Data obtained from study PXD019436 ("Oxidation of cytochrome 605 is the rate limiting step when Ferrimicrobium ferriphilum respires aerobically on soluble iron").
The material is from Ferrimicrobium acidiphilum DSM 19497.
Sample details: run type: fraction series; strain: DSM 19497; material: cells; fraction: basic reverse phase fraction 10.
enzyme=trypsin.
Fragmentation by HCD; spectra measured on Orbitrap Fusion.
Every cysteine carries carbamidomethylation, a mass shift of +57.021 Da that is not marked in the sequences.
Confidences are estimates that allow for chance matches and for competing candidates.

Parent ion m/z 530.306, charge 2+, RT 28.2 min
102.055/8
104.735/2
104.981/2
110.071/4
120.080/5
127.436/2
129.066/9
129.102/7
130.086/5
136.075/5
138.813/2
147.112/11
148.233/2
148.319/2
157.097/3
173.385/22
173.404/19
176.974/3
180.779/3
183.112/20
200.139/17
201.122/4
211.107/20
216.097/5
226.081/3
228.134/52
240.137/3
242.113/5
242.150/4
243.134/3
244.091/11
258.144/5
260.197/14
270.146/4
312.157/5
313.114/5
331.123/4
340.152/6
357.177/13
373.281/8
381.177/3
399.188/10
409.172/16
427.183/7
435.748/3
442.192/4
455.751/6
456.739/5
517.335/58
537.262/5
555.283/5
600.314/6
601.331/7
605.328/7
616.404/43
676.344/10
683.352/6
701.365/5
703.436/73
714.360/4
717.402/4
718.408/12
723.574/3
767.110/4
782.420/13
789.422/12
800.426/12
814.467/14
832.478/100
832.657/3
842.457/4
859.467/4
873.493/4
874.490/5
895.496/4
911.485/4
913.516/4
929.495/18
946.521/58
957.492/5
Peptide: LNESVGSILK
Match confidence: 99%
Mods: none
Chemical formula: C46H82N12O16
Share of listed intensity explained: 67%
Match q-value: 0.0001
Taxon: Ferrimicrobium acidiphilum
Order taken from the database: G6-S7
Peak labels:
imm E 102.055
y1-H2O 129.102
y1-NH3 130.086
y1 147.112
int. VG 157.097
int. SI-H2O 183.112
a2 200.139
int. SI 201.122
b2-NH3 211.107
int. NE-CO 216.097
int. NE-H2O 226.081
b2 228.134
int. GSI-H2O 240.137
int. NE 244.091
int. GSI 258.144
y2 260.197
int. NES-H2O 313.114
int. NES 331.123
b3-NH3 340.152
b3 357.177
y3 373.281
b4-NH3 427.183
y5 517.335
y6 616.404
y7 703.436
y8-H2O 814.467
y8 832.478
b9-H2O 895.496
y9-NH3 929.495
y9 946.521
Probable co-eluting peptide: SPGVLFQPGR, charge 2, m/z 529.29; its peaks: b3 242.113, b6 601.331, y6 717.402, y8 873.493